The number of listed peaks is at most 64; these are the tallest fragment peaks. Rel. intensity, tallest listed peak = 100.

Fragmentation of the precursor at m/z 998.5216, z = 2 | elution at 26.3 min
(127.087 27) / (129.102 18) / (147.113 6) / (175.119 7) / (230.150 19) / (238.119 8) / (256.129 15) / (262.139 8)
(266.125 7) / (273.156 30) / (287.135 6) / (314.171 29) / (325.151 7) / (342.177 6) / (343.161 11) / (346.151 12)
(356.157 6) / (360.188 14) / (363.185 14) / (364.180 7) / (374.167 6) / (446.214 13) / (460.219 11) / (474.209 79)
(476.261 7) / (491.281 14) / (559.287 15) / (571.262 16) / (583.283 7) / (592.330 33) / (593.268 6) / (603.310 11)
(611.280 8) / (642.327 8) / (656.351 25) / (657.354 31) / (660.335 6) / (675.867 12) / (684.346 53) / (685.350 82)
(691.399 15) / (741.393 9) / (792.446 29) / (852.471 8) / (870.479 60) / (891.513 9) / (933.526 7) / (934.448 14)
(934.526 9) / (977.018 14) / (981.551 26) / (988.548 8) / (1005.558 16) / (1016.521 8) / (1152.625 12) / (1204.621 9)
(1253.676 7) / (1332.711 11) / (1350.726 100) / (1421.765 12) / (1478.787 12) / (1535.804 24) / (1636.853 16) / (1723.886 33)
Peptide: [+43.0058]-TKSTGGAPTFNVTVTKTDK
How sure: 0.99
Competing matches: none
Formula: C85H142N24O31
Theoretical neutral mass: 1995.0273 Da
Protein: Profilin-1 (PFN1, P07737)
Residues: 90-108
Order taken from the database: T1-K2
Matched peaks: y1 at 147.11; y2 at 262.14; y3 at 363.19; y4 at 491.28; y5 at 592.33; y6 at 691.40; y7 at 792.45; y8 at 891.51; y9 at 1005.56; y10 at 1152.63; y11 at 1253.68; y12 at 1350.73; y12(2+) at 675.87; y13 at 1421.77; y14 at 1478.79; y15 at 1535.80; y16 at 1636.85; y17 at 1723.89; b2 at 273.16; b3 at 360.19; y1-H2O at 129.10; y12-H2O at 1332.71; b2-NH3 at 256.13; b3-H2O at 342.18; b3-NH3 at 343.16; TGGA internal at 287.14; PTFN internal at 460.22; PTFNV internal at 559.29; PTFNVT internal at 660.34

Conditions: This one is from Homo sapiens. Sample details: clinical group: histologically normal; time: adult; material: natural killer cells; extract: basic reversed-phase peptide fractionation; method: basic reversed-phase fractionation, LTQ Orbitrap Elite; fraction: 14. Digest: trypsin. Fragmentation used: HCD.